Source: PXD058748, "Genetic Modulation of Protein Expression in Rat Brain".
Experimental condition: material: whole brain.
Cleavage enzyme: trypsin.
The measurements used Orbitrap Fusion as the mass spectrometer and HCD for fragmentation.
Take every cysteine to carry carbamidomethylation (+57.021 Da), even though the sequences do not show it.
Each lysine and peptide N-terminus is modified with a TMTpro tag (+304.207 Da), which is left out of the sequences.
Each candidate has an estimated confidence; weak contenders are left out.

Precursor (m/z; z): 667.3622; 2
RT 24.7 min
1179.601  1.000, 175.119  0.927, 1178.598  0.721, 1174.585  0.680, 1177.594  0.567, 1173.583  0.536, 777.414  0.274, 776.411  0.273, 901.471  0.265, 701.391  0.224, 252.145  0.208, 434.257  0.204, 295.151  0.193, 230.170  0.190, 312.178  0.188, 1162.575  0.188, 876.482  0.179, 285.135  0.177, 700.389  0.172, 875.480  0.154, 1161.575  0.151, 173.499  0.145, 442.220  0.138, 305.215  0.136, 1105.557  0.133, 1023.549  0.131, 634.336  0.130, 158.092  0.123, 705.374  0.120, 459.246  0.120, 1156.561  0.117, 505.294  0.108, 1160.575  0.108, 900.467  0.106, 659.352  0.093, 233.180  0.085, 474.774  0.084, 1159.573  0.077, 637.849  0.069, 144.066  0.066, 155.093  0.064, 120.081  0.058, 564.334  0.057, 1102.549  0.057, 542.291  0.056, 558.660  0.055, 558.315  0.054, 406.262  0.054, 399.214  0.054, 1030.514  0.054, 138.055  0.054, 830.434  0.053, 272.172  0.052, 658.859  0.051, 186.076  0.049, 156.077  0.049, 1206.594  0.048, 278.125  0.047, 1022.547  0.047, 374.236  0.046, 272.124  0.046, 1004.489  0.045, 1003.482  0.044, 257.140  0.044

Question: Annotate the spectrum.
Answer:
y1: 175.119
y2: 312.178
y3: 459.246
y4: 558.315
y6: 700.389
y8: 900.467
b1: 434.257
b2: 505.294
b3: 634.336
b4: 705.374
b5: 776.411
b6: 875.480
b7: 1022.547
y1-NH3: 158.092
y2-NH3: 295.151
y3-NH3: 442.220
a1: 406.262
int AEA: 272.124
immonium F: 120.081
cleaved tag: 305.215
b5 13C: 777.414

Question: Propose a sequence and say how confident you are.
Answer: EAEAAVFHR
Posterior probability: 99%
Competing matches: none found